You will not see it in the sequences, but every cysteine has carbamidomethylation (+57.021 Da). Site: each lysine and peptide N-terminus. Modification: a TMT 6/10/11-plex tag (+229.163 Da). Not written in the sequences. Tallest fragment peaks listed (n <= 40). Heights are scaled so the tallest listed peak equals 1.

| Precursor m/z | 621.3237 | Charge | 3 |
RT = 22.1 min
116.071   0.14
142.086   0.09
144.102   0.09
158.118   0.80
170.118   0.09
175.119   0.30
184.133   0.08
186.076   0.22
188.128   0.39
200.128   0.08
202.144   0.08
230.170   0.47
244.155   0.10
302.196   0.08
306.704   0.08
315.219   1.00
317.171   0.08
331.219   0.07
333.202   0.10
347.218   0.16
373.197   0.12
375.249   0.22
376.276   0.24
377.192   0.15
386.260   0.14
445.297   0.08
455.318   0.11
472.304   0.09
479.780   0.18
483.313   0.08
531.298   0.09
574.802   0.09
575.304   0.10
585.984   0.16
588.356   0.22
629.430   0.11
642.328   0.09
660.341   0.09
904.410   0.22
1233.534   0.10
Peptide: TAEEEDE[Methyl]ADPKR
Match confidence: 75%
Other possibilities: TAEEEDEAD[Methyl]PKR 15%
The doubt is over which residue is modified.
Source protein: Parathymosin (Ptms, Q9D0J8); Protein positions: 81-92
Peak identities, assuming the first:
175.119: y1+
230.170: intact tag
306.704: y3-NH3++
315.219: y3++
331.219: b1+
479.780: y6++
531.298: b3+
629.430: y3+
642.328: b4-H2O+
660.341: b4+
904.410: b6+
1233.534: b9+

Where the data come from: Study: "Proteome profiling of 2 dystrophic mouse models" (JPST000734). Material from Mus musculus was analysed. Sample conditions: strain: C57BL/6 background; material: tibialis anterior muscle; health: mixed: healthy and Duchenne muscular dystrophy models; multiplexed genotypes: wild type, mdx, mdx52 (3 mice each); fraction: IEF fraction 29. Peptides were generated by digestion with trypsin. Precursors were fragmented using HCD; instrument: Q Exactive.